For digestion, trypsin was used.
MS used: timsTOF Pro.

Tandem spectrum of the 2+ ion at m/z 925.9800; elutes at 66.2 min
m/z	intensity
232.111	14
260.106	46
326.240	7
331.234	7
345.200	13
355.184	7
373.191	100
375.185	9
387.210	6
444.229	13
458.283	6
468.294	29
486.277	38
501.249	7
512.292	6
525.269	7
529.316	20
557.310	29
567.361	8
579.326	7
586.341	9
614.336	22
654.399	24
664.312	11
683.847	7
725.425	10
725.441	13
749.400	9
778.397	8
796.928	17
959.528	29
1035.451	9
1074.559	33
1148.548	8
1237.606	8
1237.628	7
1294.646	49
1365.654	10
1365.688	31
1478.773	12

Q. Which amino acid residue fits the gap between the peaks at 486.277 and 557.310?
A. Observed difference: 71.033. Matching residue: alanine (A). Residue mass: 71.037.

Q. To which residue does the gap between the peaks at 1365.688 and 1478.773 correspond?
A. The difference is 113.085, which corresponds to leucine or isoleucine (L/I), residue mass 113.084.

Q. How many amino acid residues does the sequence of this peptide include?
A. Residue count: 17.

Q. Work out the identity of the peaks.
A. y(3) (331.234), y(4) (468.294), y(5) (567.361), y(6) (654.399), y(7) (725.425), y(9) (959.528), y(10) (1074.559), y(11) (1237.628), y(12) (1294.646), y(13) (1365.688), y(14) (1478.773), b(2) (260.106), b(3) (373.191), b(4) (486.277), b(5) (557.310), b(6) (614.336), b(3)-H2O (355.184), b(13)-H2O (1365.654), a(2) (232.111), a(3) (345.200), a(4) (458.283), a(5) (529.316), a(6) (586.341)

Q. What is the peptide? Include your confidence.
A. C[+57.0215]VILAGYDSFASVHALK (99%)